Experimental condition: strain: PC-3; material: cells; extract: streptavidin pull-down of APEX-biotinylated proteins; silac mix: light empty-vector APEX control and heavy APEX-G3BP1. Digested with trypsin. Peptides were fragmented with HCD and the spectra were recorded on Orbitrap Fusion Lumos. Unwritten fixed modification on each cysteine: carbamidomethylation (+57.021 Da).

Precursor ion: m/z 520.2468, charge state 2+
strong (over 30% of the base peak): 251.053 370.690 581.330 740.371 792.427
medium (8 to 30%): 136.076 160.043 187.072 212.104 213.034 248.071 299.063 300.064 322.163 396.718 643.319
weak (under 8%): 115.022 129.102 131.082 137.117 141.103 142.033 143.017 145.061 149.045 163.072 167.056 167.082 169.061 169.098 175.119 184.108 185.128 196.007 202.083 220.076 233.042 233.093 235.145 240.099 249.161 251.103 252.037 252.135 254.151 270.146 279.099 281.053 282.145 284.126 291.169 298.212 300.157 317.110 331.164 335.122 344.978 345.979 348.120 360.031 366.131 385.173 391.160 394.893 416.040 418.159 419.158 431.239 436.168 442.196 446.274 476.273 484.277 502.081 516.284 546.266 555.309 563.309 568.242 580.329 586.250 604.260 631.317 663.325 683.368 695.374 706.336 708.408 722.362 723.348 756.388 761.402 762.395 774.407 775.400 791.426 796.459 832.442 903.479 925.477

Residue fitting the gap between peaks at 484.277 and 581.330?
That is a gap of 97.053, so it matches proline (P) (residue mass 97.053).

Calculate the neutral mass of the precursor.
1038.479 Da, from (m/z − 1.00728) × 2.

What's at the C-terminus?
R = arginine.

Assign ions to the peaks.
792.427 y7; 581.330 y5; 248.071 b2; 396.718 y7++; 695.374 y6; 298.212 y2; 185.128 y1; 220.076 a2; 291.169 y5++; 484.277 y4; 282.145 int GEI-H2O; 300.157 int GEI; 284.126 int PGE; 775.400 y7-NH3

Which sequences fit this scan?
SCPNPGEIR[Label:13C(6)15N(4)]
Posterior probability: 99%
Also possible: n/a

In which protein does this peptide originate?
Complement decay-accelerating factor (CD55, P08174), residues 162 to 170.

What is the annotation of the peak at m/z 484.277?
m/z 484.277 represents y4, namely the last 4 residues (GEIR), charge 1+.